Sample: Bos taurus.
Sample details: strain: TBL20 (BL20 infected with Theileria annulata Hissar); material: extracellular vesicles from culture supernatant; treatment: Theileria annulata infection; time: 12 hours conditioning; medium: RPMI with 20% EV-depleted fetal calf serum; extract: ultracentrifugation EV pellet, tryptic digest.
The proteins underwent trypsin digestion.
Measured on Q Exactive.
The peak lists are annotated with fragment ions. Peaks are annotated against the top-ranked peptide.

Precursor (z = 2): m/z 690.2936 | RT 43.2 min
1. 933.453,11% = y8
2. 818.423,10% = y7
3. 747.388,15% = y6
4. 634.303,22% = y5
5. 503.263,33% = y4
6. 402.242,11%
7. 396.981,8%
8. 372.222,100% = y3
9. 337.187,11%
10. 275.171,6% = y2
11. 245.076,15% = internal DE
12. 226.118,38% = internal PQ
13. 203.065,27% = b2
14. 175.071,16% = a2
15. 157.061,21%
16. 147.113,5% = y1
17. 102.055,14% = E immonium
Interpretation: SDEDDALMMPQK
How sure: firm, 99%
Alternative assignments: none
Formula: C55H90N14O23S2; Calculated mass: 1378.5745 Da; Backbone bonds with an ion: 9 of 11; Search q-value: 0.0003; Residues the ladder does not order: S1-D2, E3-D4